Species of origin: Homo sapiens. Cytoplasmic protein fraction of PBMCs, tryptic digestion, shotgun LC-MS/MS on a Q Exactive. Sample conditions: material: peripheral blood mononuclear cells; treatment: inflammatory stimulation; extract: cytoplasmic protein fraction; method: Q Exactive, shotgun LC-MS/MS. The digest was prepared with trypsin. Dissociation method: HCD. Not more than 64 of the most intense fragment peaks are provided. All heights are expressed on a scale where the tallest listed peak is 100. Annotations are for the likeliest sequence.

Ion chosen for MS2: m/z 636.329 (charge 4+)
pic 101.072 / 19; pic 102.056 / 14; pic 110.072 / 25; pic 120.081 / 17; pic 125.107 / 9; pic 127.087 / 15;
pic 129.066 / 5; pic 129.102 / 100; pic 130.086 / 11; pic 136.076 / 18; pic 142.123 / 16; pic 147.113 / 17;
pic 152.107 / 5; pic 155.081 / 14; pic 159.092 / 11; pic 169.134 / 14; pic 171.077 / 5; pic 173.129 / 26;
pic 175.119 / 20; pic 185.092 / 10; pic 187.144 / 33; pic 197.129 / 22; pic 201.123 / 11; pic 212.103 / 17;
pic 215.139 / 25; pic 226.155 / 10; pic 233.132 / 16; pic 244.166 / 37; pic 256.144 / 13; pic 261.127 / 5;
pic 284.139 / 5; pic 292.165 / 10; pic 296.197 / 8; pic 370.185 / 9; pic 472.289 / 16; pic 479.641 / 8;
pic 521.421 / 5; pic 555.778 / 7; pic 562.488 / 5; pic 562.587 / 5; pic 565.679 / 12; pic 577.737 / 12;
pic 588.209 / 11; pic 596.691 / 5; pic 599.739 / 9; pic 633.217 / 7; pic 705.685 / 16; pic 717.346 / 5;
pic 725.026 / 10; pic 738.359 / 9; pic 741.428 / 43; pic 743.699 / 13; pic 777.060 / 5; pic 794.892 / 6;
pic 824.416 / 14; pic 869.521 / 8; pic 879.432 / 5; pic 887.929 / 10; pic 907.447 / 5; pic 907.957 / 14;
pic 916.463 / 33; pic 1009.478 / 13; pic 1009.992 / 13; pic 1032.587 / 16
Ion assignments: y1-H2O = 129.102 | y2 = 244.166 | y17++ = 916.463 | a2 = 187.144 | b2 = 215.139 | b2-H2O = 197.129 | Imm-Q = 101.072 | y1 = 147.113 | internal-GGP = 212.103 | y19+++ = 705.685 | y17-NH3++ = 907.957 | Imm-E = 102.056 | y21+++ = 743.699 | y1-NH3 = 130.086 | Imm-W = 159.092 | y2-H2O = 226.155 | b3-H2O = 296.197 | y17-H2O++ = 907.447 | b9-NH3 = 879.432
Call: LTVGGPWGQSQEKEKGDKNSATPK
ID confidence: fairly confident, 90%
Alternative assignments: n/a
Calculated mass: 2541.2823 Da | Bonds covered: 6 of 23 | Source protein: FYN-binding protein 1 (FYB1, O15117) | Taxon: Homo sapiens | Measured neutral mass: 2541.287 Da | Residues the ladder does not order: L1-T2, P6-W7, G8-T22